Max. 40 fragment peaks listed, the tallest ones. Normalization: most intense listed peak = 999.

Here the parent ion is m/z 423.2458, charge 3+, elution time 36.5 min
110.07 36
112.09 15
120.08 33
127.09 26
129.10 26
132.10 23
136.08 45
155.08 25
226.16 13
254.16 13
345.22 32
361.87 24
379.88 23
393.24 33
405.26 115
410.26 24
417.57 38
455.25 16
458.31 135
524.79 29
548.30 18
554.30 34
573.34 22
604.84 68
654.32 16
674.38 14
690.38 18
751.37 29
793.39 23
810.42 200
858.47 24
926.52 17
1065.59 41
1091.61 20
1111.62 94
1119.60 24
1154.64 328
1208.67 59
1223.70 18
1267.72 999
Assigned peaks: p at 1267.72, b7 at 810.42, y4 at 458.31, y10 at 1111.62, b9 at 1065.59, p-NH3+++ at 417.57, b3-NH3 at 393.24, b9-NH3++ at 524.79, y8 at 858.47, b10-NH3 at 1119.60, b3 at 410.26, y1 at 132.10, y5 at 573.34, internal PRPSTD at 654.32, b8++ at 455.25, imm(R-NH3) at 112.09, y6 at 674.38, b2 at 254.16
Peptide candidates:
1. RPRPSTDVRAL, probability 0.99
Modified residues: none; Monoisotopic mass: 1266.7157 Da; Precursor mass error: -0.1 ppm; Intensity explained: 63%; Cleavages seen: 9 of 10; Order not shown by the fragments: P4-S5

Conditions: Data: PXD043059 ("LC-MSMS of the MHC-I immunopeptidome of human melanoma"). In terms of species, the sample is from Homo sapiens. The sample: extract: MHC class I immunoprecipitated peptides. Digestion: none; peptides measured without protease treatment. Mass spectrometer used: orbitrap.